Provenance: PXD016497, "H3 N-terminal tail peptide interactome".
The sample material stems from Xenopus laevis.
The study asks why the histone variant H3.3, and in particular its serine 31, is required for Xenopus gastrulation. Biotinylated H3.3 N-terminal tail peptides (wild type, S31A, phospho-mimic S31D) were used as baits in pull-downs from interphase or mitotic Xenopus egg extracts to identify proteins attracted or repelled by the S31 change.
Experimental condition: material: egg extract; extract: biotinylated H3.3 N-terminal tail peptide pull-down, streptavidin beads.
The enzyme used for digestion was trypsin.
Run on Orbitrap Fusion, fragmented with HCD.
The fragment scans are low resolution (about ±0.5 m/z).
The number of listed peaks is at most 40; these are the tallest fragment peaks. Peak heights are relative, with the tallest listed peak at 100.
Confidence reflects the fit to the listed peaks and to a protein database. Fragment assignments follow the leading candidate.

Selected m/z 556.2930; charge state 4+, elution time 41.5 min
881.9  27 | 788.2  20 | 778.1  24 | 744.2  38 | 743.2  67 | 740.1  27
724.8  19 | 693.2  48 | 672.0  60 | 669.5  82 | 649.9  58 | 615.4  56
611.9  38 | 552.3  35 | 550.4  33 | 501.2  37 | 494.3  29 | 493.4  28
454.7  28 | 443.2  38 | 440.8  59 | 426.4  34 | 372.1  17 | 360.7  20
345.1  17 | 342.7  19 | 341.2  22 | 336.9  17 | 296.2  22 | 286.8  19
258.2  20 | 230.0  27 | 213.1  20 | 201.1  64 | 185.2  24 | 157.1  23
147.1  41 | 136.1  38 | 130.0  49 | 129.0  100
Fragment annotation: 147.1 (y1 +K), 443.2 (y7++), 615.4 (y10++ +NDD), 672.0 (y11++ +L), 501.2 (b4), 743.2 (b6 +LE), 440.8 (b7++ +H), 669.5 (b11++), 649.9 (b16+++), 258.2 (y2-H2O), 129.0 (a1 or y1-H2O), 611.9 (b10++ or b15+++), 744.2 (b6 M+1)
Peptide call: RSQELEHLNDDIIRLNEK, near certain
Elemental formula: C93H156N30O33
Calculated mass: 2221.1451 Da
Explained intensity: 48%
Backbone bonds with an ion: 7 of 17
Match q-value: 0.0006
Neutral mass: 2221.143 Da